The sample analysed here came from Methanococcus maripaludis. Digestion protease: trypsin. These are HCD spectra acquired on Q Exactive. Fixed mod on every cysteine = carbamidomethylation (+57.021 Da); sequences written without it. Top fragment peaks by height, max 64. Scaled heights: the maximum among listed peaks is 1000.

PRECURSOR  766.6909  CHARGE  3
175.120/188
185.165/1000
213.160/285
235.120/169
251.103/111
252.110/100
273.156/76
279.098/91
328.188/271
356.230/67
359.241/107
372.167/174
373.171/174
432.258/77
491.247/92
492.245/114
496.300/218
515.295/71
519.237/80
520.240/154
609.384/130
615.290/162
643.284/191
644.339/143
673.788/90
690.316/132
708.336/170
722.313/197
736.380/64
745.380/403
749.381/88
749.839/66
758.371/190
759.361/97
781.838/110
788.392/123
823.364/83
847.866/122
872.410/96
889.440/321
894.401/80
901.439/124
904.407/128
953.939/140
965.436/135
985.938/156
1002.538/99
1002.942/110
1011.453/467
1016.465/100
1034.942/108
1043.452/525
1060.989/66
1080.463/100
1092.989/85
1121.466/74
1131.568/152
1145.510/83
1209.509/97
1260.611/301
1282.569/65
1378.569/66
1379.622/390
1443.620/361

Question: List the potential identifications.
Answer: LVDYLNHPHEDAADEM[Oxidation]GISR, 99%

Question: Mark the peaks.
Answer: y1 (175.120) | y4 (432.258) | y6 (708.336) | y7 (823.364) | y8 (894.401) | y9 (965.436) | y10 (1080.463) | y11 (1209.509) | y12++ (673.788) | y13 (1443.620) | y13++ (722.313) | y15++ (847.866) | y16++ (904.407) | y17++ (985.938) | y18++ (1043.452) | y19++ (1092.989) | b2 (213.160) | b3 (328.188) | b4 (491.247) | y5-CH4SO (515.295) | y6-CH4SO (644.339) | y7-CH4SO (759.361) | y9-CH4SO (901.439) | y10-CH4SO (1016.465) | y11-CH4SO (1145.510) | y12-CH4SO (1282.569) | y13-CH4SO (1379.622) | y13-CH4SO++ (690.316) | y14-H2O++ (781.838) | y16-CH4SO++ (872.410) | y17-CH4SO++ (953.939) | y18-CH4SO++ (1011.453) | y18-NH3++ (1034.942) | y19-CH4SO++ (1060.989) | a2 (185.165) | internal HP (235.120) | internal DY-CO (251.103) | internal NH (252.110) | internal DY (279.098)

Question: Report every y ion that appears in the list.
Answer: y1, y4, y6, y7, y8, y9, y10, y11, y12, y13, y15, y16, y17, y18 and y19.